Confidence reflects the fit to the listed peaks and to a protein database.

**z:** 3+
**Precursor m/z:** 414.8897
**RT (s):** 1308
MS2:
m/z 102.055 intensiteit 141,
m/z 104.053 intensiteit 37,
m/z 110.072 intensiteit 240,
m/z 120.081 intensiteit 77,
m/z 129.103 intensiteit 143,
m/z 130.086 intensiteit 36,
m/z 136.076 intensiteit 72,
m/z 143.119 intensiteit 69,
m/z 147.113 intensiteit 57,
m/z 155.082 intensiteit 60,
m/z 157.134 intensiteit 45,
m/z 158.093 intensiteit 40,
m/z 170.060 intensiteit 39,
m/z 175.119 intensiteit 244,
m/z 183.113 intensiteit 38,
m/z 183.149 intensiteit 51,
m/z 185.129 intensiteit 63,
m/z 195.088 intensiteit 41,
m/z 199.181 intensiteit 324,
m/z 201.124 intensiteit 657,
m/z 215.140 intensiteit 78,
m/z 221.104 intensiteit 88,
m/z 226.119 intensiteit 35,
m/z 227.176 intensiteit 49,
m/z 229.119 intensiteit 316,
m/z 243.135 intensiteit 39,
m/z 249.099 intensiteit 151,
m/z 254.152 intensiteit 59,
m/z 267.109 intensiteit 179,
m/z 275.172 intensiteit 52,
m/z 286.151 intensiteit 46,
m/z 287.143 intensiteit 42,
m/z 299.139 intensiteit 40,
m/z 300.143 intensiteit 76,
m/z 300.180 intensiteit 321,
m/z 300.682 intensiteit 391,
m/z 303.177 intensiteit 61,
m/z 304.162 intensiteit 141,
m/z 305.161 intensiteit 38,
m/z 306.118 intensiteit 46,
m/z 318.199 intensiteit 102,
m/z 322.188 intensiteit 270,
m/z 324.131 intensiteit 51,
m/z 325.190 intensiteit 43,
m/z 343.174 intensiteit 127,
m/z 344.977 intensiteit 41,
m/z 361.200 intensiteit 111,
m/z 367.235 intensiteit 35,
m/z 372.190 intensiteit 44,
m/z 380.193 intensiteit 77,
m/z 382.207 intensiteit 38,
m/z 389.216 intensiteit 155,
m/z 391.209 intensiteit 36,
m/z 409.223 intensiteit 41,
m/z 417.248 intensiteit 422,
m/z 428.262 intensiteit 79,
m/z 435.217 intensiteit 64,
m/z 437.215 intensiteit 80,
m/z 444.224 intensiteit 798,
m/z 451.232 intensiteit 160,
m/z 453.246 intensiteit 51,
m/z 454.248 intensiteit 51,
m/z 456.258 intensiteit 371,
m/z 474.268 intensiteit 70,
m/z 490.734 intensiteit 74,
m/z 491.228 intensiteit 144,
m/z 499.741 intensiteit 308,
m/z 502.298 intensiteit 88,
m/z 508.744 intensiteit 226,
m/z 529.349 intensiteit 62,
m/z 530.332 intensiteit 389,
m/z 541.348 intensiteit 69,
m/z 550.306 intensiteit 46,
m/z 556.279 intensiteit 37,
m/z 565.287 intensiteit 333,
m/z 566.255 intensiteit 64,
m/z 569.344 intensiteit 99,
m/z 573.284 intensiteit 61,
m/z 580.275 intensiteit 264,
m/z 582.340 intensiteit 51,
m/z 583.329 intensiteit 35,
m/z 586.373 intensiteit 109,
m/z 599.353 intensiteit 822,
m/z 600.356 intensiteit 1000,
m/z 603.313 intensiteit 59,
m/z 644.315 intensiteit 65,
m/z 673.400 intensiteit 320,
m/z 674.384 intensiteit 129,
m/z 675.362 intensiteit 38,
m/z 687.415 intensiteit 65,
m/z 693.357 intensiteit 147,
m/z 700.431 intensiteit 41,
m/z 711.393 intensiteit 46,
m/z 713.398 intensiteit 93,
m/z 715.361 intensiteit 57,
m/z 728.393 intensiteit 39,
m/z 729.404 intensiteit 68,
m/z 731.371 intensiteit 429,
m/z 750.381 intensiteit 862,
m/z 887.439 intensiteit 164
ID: LIEHGLEEFR (almost certain)
Error: +5.5 ppm | Explained intensity: 34% | Bonds covered: 9 of 9 | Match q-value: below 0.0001 | From protein: Anaerobic Ribonucleoside-triphosphate reductase (nrdD, Q6M0P2) | Residues: 156-165 | Observed mass: 1241.647 Da | Residues whose order the peaks leave open: none
Peak identities: 750.38 [y6]; 444.22 [y7^2+]; 565.29 [y9^2+]; 199.18 [a2]; 499.74 [y8-18^2+]; 322.19 [y2]; 580.28 [y4]; 175.12 [y1]; 110.07 [imm(H)]; 508.74 [y8^2+]; 887.44 [y7]; 451.23 [y3]; 693.36 [y5]; 102.06 [imm(E)]; 437.22 [int IEHG]; 120.08 [imm(F)]; 380.19 [int IEH]; 435.22 [y7-18^2+]; 324.13 [int EHG]; 227.18 [b2]; 306.12 [int EHG-18]; 158.09 [y1-17]; 305.16 [y2-17]; 556.28 [y9-18^2+]; 226.12 [y3^2+]
Likely co-fragmented peptide: RGEIISGIIQR/3 at m/z 414.58, with 303.18 [y2]; 343.17 [b3]; 456.26 [b4]; 529.35 [y4]; 569.34 [b5]; 586.37 [y5]; 673.40 [y6]; 713.40 [b7]

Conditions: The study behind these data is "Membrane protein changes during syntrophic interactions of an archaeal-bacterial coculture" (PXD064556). Species in the dataset: Nitratidesulfovibrio vulgaris str. Hildenborough and Methanococcus maripaludis S2. Sample details: material: whole cells; medium: CCMA medium, anaerobic, 37 °C; time: stationary phase. Proteolytic enzyme: trypsin. Mass spectrometer Orbitrap Exploris 480, fragmentation HCD.